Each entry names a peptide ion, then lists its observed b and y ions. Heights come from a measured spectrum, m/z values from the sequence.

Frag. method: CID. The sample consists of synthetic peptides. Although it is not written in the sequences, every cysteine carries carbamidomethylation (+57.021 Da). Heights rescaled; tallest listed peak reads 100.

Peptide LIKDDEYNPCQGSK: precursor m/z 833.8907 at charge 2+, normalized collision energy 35
234.145|1 <y2>
291.166|3 <y3>
355.270|1 <b3>
395.679|1 <y7++>
419.225|2 <y4>
439.219|1 <b7++>
470.297|7 <b4>
477.211|1 <y8++>
496.240|1 <b8++>
579.255|3 <y5>
585.324|9 <b5>
599.246|1 <y10++>
656.759|1 <y11++>
676.308|63 <y6>
714.367|9 <b6>
717.322|1 <b12++>
720.807|100 <y12++>
760.838|1 <b13++>
777.349|10 <y13++>
790.351|27 <y7>
877.430|10 <b7>
953.415|25 <y8>
991.473|27 <b8>
1082.457|17 <y9>
1088.526|2 <b9>
1197.484|17 <y10>
1248.557|2 <b10>
1312.511|32 <y11>
1376.615|5 <b11>
1433.637|1 <b12>
1440.606|7 <y12>
1520.669|2 <b13>
1553.690|1 <y13>

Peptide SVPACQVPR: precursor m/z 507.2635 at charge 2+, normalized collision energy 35
175.119|1 <y1>
187.108|1 <b2>
250.153|1 <y4++>
272.172|1 <y2>
284.160|1 <b3>
330.168|1 <y5++>
355.198|1 <b4>
371.240|1 <y3>
414.213|100 <y7++>
463.747|1 <y8++>
515.228|1 <b5>
643.287|1 <b6>
659.329|1 <y5>
730.366|1 <y6>
742.355|1 <b7>
827.419|7 <y7>
839.408|1 <b8>

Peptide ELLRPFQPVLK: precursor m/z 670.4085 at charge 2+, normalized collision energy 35
243.134|5 <b2>
260.197|19 <y2>
305.190|2 <b5++>
356.218|3 <b3>
359.265|3 <y3>
366.226|1 <y6++>
414.753|2 <y7++>
442.753|13 <b7++>
456.318|40 <y4>
491.279|25 <b8++>
492.803|8 <y8++>
512.319|16 <b4>
540.814|17 <b9++>
549.345|5 <y9++>
584.377|8 <y5>
597.356|13 <b10++>
605.887|36 <y10++>
609.372|4 <b5>
731.445|2 <y6>
756.440|9 <b6>
828.498|21 <y7>
884.499|100 <b7>
981.552|5 <b8>
984.599|7 <y8>
1080.620|76 <b9>
1097.683|3 <y9>
1193.704|47 <b10>
1210.767|1 <y10>

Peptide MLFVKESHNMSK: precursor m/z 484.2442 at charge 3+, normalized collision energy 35
147.113|1 <y1>
183.096|1 <y3++>
234.145|1 <y2>
240.118|1 <y4++>
245.132|7 <b2>
308.647|1 <y5++>
310.185|1 <b5++>
352.163|7 <y6++>
365.185|1 <y3>
374.707|1 <b6++>
392.200|2 <b3>
416.685|1 <y7++>
418.223|1 <b7++>
480.732|1 <y8++>
491.269|1 <b4>
530.266|10 <y9++>
543.774|1 <b9++>
603.800|100 <y10++>
609.294|1 <b10++>
616.287|1 <y5>
619.364|1 <b5>
652.810|1 <b11++>
660.342|31 <y11++>
703.319|1 <y6>
748.406|2 <b6>
832.362|2 <y7>
835.438|1 <b7>
960.457|1 <y8>
972.497|1 <b8>
1059.525|1 <y9>
1086.540|1 <b9>

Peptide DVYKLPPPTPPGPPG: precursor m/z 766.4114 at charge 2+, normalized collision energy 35
215.103|1 <b2>
270.145|1 <y3>
327.166|1 <y4>
378.166|3 <b3>
407.229|1 <b7++>
424.219|1 <y5>
506.261|21 <b4>
506.279|21 <b9++>
521.272|25 <y6>
554.805|1 <b10++>
577.832|2 <y12++>
603.332|1 <b11++>
619.345|63 <b5>
622.320|1 <y7>
659.364|5 <y13++>
680.369|2 <b13++>
716.398|16 <b6>
719.372|2 <y8>
728.895|1 <b14++>
813.451|1 <b7>
816.425|18 <y9>
910.503|1 <b8>
913.478|100 <y10>
1011.551|19 <b9>
1026.562|9 <y11>
1108.604|1 <b10>
1154.657|1 <y12>
1205.656|1 <b11>
1262.678|2 <b12>
1317.720|1 <y13>
1359.731|1 <b13>